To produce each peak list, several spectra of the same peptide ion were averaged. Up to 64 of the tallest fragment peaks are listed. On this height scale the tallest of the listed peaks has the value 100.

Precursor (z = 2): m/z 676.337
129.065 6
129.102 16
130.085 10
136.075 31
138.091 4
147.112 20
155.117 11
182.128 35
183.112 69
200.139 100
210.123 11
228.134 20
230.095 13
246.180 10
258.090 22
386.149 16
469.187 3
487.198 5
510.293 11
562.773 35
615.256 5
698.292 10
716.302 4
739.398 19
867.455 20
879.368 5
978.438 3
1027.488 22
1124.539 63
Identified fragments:
147.112 y1
246.180 y2
510.293 y4
739.398 y6
867.455 y7
1027.488 y8
1124.539 y9
562.773 y9++
228.134 b2
129.102 y1-H2O
130.085 y1-NH3
210.123 b2-H2O
200.139 a2
230.095 int(PC(cam)-CO)
258.090 int(PC(cam))
386.149 int(PC(cam)Q)
487.198 int(PC(cam)QT)
615.256 int(PC(cam)QTQ)
716.302 int(PC(cam)QTQT)
136.075 imm Y
Candidate: QVPC(cam)QTQTYVK (confidence 99%)
Mods: carbamidomethylation on C4
Calculated monoisotopic mass: 1350.6602 Da
Share of listed intensity explained: 76%
Protein match: Protein KPLCE (KPLCE, Q5T750)
Residues: 59-69
Order taken from the database: Q1-V2, T6-Q7, T8-Y9

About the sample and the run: Organism of origin: Homo sapiens. How were the ions fragmented? By HCD.